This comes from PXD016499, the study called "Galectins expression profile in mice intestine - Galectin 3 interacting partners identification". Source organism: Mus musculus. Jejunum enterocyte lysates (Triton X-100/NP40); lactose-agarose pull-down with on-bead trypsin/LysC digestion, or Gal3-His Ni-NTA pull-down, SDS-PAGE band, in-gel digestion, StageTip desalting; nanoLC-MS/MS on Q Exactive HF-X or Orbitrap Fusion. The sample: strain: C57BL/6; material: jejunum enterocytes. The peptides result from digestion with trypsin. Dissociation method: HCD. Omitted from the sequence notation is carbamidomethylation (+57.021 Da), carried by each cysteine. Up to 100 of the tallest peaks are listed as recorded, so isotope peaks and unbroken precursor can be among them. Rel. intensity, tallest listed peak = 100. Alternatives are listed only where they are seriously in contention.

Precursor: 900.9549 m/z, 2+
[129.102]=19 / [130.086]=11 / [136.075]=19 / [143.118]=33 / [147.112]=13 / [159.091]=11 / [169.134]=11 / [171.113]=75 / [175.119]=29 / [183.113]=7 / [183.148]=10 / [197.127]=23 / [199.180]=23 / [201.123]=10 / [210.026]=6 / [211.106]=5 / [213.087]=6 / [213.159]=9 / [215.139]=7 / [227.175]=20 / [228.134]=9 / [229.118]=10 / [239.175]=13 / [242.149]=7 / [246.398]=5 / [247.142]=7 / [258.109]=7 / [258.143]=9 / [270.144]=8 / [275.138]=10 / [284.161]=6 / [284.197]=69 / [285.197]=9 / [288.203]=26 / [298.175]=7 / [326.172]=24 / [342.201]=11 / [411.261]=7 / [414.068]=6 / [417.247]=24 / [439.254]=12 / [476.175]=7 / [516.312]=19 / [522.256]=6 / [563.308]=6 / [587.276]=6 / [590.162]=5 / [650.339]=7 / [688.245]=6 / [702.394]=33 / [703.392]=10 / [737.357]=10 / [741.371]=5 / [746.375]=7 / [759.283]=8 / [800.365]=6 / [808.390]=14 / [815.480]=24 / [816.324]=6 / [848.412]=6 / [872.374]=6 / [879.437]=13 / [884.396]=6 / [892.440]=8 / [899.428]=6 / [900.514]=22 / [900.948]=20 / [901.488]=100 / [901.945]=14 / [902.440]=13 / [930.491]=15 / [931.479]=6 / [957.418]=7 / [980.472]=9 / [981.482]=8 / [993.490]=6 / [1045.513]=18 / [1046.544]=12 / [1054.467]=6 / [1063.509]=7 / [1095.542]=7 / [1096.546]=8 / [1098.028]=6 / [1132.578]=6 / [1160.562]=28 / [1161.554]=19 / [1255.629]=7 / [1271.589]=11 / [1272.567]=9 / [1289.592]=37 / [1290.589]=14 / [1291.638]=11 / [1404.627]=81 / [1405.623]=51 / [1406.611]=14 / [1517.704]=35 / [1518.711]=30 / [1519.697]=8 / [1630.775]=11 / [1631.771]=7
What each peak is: 175.119 (y1 +R), 288.203 (y2 +L), 417.247 (y3 +E), 516.312 (y4 +V), 702.394 (y5 +W), 815.480 (y6 +L), 930.491 (y7 +D), 1045.513 (y8 +D), 1160.562 (y9 +D), 1289.592 (y10 +E), 1404.627 (y11 +D), 1517.704 (y12 +L), 1630.775 (y13 +L), 171.113 (b2 +AV), 284.197 (b3 +L), 1271.589 (y10-H2O), 1272.567 (y10-NH3), 143.118 (a2), 892.440 (prec-NH3²⁺), 900.948 (prec²⁺), 199.180 (internal LL-CO), 201.123 (internal LD-CO), 213.159 (internal VL), 227.175 (internal LL), 229.118 (internal LD), 342.201 (internal LLD), 159.091 (imm. W), 285.197 (b3 M+1), 703.392 (y5 M+1), 1290.589 (y10 M+1), 1405.623 (y11 M+1), 1518.711 (y12 M+1), 1631.771 (y13 M+1)
Top candidate: AVLLDEDDDLWVELR
Probability correct: 99%
PTMs: none
Elemental formula: C80H125N19O28
Calculated monoisotopic mass: 1799.8941 Da
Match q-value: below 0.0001
Protein: Syntaxin-binding protein 2 (Stxbp2, Q64324)
Taxon: Mus musculus
Observed mass: 1799.895 Da
Order not shown by the fragments: A1-V2